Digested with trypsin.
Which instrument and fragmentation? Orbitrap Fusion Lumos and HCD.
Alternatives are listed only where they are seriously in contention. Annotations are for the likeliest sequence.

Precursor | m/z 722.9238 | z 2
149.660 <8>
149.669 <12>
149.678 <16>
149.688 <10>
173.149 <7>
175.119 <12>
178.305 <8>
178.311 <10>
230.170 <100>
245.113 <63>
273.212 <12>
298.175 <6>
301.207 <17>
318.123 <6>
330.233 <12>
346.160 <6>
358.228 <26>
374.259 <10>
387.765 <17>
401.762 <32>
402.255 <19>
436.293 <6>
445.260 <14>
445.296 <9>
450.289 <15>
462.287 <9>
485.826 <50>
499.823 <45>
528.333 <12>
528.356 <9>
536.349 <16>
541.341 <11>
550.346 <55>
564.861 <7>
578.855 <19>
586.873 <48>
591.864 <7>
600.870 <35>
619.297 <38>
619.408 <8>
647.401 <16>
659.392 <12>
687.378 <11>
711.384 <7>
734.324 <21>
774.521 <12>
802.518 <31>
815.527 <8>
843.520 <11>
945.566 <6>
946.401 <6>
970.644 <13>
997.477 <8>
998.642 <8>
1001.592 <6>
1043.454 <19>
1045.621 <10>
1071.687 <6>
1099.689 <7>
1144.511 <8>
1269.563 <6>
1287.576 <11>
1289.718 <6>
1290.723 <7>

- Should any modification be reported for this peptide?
  Yes. Present: a TMT 6/10/11-plex tag on the N-terminus and a TMT 6/10/11-plex tag on K3.

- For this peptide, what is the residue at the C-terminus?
  E, that is, glutamate.

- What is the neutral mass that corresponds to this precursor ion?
  1443.833 Da, found by subtracting 1.00728 from the m/z and multiplying the difference by 2.

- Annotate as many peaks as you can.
  245.113 [y2 +PE], 346.160 [y3 +T], 358.228 [b1 +(tmt)-Q], 445.260 [b2 +S], 802.518 [b3 +K(tmt)], 450.289 [b4++ +P], 998.642 [b5 +V], 499.823 [b5++], 1099.689 [b6 +T], 550.346 [b6++], 600.870 [b7++ +T], 541.341 [b6-H2O++], 591.864 [b7-H2O++], 330.233 [a1], 774.521 [a3], 970.644 [a5], 1071.687 [a6], 298.175 [internal-PVT], 230.170 [whole tag]

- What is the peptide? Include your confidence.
  (tmt)-QSK(tmt)PVTTPE
Est. probability: 0.99